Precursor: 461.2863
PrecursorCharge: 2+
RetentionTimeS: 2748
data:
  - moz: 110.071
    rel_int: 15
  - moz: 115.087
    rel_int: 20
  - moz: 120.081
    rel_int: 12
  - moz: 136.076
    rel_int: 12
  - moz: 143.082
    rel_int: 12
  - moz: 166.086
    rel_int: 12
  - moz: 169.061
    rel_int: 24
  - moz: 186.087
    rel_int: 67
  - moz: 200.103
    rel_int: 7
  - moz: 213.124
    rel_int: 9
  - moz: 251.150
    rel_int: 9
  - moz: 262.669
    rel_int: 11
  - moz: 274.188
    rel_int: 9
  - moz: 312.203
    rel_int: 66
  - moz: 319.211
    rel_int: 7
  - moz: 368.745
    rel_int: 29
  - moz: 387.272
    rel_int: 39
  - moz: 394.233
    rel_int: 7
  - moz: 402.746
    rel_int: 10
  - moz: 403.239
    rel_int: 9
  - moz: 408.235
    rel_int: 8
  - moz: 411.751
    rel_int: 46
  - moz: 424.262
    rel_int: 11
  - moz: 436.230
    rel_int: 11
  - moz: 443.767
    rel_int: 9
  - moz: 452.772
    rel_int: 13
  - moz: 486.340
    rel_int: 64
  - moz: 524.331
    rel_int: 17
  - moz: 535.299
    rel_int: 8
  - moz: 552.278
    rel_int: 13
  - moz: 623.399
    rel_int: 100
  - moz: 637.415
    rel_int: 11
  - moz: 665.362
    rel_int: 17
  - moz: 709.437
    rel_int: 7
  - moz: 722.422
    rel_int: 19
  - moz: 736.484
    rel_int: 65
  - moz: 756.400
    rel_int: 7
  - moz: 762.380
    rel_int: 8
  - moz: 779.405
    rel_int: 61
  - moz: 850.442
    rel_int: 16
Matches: {"GQLHVLRV": 0.99}
PTMs: none; Chemical formula: C41H72N14O10; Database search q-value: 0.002; Protein's organism: Homo sapiens; Neutral mass: 920.558 Da; Residues whose order the peaks leave open: G1-Q2
Ions assigned: 110.071 [immonium H], 169.061 [b2-NH3], 186.087 [b2], 251.150 [int LH], 274.188 [y2], 312.203 [y5++], 368.745 [y6++], 387.272 [y3], 394.233 [b7-NH3++], 402.746 [b7++], 408.235 [a4], 424.262 [y7-NH3++], 436.230 [b4], 452.772 [precursor-NH3++], 486.340 [y4], 535.299 [b5], 623.399 [y5], 736.484 [y6]

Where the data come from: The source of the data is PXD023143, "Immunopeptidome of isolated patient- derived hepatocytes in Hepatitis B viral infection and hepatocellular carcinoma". The sample was obtained from Homo sapiens. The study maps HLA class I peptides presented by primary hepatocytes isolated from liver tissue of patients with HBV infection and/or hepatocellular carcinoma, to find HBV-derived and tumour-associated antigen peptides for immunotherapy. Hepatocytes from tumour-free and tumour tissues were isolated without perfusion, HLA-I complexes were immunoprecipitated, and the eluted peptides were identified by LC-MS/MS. The spectra come from peptides that were not subjected to protease digestion. The fragmentation method was HCD, and the measurements were made on Orbitrap Fusion Lumos.